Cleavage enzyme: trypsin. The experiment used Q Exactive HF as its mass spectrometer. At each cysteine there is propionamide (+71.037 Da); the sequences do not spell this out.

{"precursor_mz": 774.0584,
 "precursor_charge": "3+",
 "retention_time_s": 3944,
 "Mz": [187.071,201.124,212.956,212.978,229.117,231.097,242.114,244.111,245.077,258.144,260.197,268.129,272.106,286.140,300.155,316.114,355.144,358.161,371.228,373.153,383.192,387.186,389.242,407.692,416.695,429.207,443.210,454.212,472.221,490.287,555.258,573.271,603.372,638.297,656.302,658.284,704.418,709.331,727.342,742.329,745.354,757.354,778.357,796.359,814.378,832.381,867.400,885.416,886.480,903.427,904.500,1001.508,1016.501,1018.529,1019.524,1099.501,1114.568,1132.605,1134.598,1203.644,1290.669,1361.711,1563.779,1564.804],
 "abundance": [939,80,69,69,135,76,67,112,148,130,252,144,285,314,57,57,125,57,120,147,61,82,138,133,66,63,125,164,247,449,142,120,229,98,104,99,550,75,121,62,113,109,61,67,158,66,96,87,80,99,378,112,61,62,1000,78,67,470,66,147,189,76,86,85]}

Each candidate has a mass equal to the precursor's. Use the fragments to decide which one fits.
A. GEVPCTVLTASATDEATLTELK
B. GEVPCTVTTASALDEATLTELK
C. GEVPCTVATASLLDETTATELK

(B)
A count of matched b and y ions gives 12 for A, 16 for B and 8 for C.

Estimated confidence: 99%
Fragment assignments: 187.071 is b2, 201.124 is internal TV, 229.117 is internal EV, 231.097 is internal TE, 244.111 is internal PC-CO, 245.077 is internal DE, 258.144 is a3, 260.197 is y2, 268.129 is b3-H2O, 272.106 is internal PC, 286.140 is b3, 300.155 is internal ALD, 316.114 is internal DEA, 355.144 is internal PCT-H2O, 358.161 is internal LDE, 371.228 is y3-H2O, 373.153 is internal PCT, 383.192 is b4, 387.186 is internal SALD, 389.242 is y3, 472.221 is internal VPCT, 490.287 is y4, 573.271 is internal PCTVT, 603.372 is y5, 658.284 is b6, 704.418 is y6, 757.354 is b7, 886.480 is y8-H2O, 904.500 is y8, 1001.508 is y9-H2O, 1019.524 is y9, 1099.501 is b11-H2O, 1132.605 is y10, 1203.644 is y11, 1290.669 is y12, 1361.711 is y13